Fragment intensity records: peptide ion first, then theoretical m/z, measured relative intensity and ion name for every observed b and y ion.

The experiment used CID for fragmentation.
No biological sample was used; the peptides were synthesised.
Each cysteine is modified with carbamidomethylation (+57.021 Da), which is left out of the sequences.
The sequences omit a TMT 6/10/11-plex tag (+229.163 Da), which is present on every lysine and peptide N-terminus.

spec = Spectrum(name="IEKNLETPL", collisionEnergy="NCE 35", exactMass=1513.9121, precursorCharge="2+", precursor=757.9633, mzs=np.array([229.155,330.202,343.254,472.297,528.845,593.366,643.890,692.416,829.555,943.598,1043.630,1056.682,1172.672,1185.724,1286.772]), intensities=np.array([5,3,4,23,14,70,100,16,2,2,5,3,5,14,15]), ion=["y2","y3","b1","b2","b5(2+)","b6(2+)","b7(2+)","b8(2+)","b3","b4","y7","b5","y8","b6","b7"])

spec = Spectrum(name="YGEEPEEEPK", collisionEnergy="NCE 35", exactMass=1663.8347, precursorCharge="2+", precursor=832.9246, mzs=np.array([376.276,393.234,430.732,450.255,473.328,579.298,602.371,708.340,731.414,805.393,860.456,934.436,957.509,1063.478,1086.552,1192.521,1215.594,1272.616,1289.573]), intensities=np.array([19,12,1,7,100,49,15,91,20,8,2,22,92,35,20,82,4,17,5]), ion=["y1","b1","y5(2+)","b2","y2","b3","y3","b4","y4","b5","y5","b6","y6","b7","y7","b8","y8","y9","b9"])

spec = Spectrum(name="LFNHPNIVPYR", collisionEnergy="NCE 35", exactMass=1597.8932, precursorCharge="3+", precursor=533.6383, mzs=np.array([175.119,343.254,371.216,419.742,429.745,435.235,476.764,490.323,498.275,582.840,604.366,631.366,647.388,712.898,741.424,761.430,858.483]), intensities=np.array([3,2,9,2,100,40,21,3,2,14,27,2,25,3,79,16,22]), ion=["y1","b1","b4(2+)","b5(2+)","y7(2+)","y3","b6(2+)","b2","y8(2+)","b8(2+)","b3","b9(2+)","y5","b10(2+)","b4","y6","y7"])